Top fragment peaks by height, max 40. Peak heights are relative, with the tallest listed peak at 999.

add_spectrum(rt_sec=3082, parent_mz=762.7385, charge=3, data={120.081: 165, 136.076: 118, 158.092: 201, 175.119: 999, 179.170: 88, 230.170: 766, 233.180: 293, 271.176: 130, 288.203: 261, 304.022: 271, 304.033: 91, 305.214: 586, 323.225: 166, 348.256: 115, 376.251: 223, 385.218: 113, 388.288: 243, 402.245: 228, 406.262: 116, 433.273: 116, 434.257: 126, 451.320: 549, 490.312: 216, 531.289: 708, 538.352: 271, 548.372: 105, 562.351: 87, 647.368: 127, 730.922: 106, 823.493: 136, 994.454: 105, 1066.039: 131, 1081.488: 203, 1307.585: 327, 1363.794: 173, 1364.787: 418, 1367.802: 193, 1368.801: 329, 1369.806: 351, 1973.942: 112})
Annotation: 120.08 -> immonium F, 158.09 -> y1-17, 175.12 -> y1, 271.18 -> y2-17, 288.20 -> y2, 305.21 -> whole tag, 348.26 -> a1, 376.25 -> b1, 385.22 -> y3-17, 402.25 -> y3, 490.31 -> b4(2+), 531.29 -> y4, 994.45 -> y8, 1081.49 -> y9, 1307.59 -> y11
Candidates, best first:
1. [TMTpro]-AK[TMTpro]GNPESSFNDENLR (98%)
Mods: a TMTpro tag on the N-terminus and a TMTpro tag on K2
Precursor mass error: +1.7 ppm
Explained intensity: 46%
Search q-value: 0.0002
Precursor neutral mass: 2285.194 Da
Residues whose order the peaks leave open: K2-N4, P5-E6, S8-D11

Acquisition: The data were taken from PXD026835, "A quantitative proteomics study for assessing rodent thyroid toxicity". The sample originates from Rattus norvegicus. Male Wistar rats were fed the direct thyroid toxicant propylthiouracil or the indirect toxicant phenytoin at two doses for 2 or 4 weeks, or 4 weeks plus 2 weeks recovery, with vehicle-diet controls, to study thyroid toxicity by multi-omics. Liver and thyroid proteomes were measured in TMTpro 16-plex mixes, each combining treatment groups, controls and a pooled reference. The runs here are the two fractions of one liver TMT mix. Digestion protease: trypsin. Mass spectrometer Q Exactive HF, fragmentation HCD.